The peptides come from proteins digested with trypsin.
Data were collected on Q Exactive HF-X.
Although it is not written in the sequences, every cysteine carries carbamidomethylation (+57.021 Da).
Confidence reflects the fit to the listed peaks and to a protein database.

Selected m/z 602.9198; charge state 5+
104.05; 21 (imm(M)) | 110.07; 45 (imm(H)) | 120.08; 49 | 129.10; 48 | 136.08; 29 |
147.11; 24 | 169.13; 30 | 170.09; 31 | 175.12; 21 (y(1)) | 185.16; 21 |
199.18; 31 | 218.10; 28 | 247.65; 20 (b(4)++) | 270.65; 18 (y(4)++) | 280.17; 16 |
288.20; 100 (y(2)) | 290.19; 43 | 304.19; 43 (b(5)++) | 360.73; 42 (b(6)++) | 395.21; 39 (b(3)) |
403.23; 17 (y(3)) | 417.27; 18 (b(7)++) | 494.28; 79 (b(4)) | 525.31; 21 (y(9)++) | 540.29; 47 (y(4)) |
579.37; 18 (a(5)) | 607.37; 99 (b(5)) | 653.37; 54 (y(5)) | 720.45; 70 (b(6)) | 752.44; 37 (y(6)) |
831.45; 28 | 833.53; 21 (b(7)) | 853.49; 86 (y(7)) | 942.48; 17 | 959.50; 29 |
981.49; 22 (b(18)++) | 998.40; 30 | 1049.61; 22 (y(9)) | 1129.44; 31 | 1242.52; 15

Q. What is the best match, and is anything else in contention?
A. TRHVIIIMTDGLHNMGGDPVTVIHDIR
ID confidence: very high

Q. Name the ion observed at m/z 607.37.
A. The peak at m/z 607.37 belongs to b(5), i.e. the first 5 residues (TRHVI), charge 1+.

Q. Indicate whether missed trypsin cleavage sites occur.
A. 1 found, after R2.

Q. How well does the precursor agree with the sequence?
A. That is an error of -0.5 ppm, since the calculated m/z is 602.9201.

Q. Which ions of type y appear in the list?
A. y1, y2, y3, y4, y5, y6, y7 and y9.